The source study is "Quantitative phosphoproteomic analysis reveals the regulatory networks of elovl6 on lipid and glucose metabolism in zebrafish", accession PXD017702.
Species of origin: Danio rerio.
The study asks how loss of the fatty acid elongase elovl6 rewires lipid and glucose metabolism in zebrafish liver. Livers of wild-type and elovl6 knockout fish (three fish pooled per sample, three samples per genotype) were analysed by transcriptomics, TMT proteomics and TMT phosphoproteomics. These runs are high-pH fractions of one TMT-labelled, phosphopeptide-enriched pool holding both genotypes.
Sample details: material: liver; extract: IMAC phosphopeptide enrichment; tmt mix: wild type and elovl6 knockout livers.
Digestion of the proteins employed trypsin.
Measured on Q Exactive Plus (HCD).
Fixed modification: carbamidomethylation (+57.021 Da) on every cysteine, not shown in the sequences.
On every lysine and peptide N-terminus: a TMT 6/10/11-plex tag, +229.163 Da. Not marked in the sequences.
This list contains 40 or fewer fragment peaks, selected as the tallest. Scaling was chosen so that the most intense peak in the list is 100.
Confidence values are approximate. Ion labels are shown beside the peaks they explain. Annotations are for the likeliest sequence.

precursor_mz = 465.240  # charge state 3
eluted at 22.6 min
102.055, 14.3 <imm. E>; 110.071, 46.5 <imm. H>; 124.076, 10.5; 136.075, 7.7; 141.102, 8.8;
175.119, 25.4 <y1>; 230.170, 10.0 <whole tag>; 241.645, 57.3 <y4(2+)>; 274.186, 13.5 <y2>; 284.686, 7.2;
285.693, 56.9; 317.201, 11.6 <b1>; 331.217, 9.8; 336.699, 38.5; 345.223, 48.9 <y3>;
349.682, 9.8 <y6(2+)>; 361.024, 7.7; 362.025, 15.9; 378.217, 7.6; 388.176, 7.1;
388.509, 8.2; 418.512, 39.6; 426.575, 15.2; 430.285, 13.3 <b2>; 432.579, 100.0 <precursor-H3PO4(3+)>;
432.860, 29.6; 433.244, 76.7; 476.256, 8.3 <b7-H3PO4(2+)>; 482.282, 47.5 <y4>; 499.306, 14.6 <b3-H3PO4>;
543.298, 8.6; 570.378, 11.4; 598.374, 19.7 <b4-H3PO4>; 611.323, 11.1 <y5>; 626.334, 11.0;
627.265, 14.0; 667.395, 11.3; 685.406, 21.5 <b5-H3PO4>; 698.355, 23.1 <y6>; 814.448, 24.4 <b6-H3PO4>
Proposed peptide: SIS(+79.97)VSEHAVR - 99%
PTMs: phosphorylation on S3
Chemical formula: C53[13C]4H98N16[15N]O21P
Calculated mass: 1392.6965 Da
Share of listed intensity explained: 56%
Bond coverage: 8 of 9
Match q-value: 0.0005
Species: Danio rerio
Order not fixed by the main ion series: S3-V4